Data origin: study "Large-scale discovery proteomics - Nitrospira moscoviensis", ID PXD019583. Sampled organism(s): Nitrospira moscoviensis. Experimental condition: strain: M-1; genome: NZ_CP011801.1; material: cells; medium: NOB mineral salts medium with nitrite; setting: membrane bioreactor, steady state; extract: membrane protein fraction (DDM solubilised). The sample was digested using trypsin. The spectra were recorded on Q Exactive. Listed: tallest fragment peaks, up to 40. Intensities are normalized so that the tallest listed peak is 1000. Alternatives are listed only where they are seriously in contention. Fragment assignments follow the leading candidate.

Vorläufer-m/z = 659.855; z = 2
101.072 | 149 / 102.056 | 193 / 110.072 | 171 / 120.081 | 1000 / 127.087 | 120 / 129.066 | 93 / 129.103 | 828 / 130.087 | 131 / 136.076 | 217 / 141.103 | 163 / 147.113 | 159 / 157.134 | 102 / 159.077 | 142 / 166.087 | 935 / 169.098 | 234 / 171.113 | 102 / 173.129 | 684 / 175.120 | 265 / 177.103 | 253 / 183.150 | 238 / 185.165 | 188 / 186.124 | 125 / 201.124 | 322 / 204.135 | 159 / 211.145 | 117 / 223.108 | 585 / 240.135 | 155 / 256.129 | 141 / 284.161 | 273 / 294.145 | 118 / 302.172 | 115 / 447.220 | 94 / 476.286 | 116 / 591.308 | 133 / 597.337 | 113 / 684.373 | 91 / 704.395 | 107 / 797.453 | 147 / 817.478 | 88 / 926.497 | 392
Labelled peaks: 166.087 y1 +F | 223.108 y2 +G | 294.145 y3 +A | 597.337 b6 | 684.373 b7 +S | 797.453 b8 +L | 926.497 b9 +E | 211.145 b2-NH3 | 256.129 int. PAS | 102.056 imm(E) | 120.081 imm(F)
First choice: KVSNPASLEVAGF, 99%
PTMs: none
Formula: C59H95N15O19
Bond coverage: 7 of 12
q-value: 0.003
From protein: Lipoprotein (NITMOv2_3711, A0A0K2GGL1)
Position in protein: 178-190
Specificity: one end was not made by the enzyme
Stretches of unproven order: K1-A6